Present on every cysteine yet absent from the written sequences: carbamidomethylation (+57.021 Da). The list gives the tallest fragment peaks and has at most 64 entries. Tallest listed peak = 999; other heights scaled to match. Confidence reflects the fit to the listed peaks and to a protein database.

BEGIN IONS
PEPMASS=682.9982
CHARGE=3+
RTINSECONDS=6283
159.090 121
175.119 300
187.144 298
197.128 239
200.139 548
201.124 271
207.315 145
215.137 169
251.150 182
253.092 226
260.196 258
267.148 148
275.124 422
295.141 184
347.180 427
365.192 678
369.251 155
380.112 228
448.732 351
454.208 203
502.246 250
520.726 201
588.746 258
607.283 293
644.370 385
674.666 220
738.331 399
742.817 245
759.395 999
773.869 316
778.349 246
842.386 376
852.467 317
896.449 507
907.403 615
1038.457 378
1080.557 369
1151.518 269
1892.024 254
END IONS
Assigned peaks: {"y7": 759.395, "b3": 365.192, "b7": 907.403, "a2": 200.139, "y8": 896.449, "b3-H2O": 347.180, "internal HH": 275.124, "y6": 644.370, "b8": 1038.457, "y8++": 448.732, "y15+++": 607.283, "b9": 1151.518, "y2": 260.196, "b4": 502.246, "b6": 778.349, "internal HD": 253.092, "b7++": 454.208, "internal LH": 251.150}
Best hit: NLHHFEEMLHDAANQLK
Confidence in the match: 0.99
Molecular formula: C89H135N27O27S; Calculated monoisotopic mass: 2045.9741 Da; Precursor error: -0.7 ppm; Explained intensity: 58%; Protein: DUF4795 domain-containing protein (g.27943, A0A1B6ENX7)

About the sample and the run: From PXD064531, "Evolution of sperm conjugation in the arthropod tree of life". Proteins were subjected to digestion with trypsin. Data were collected on Orbitrap Fusion Lumos.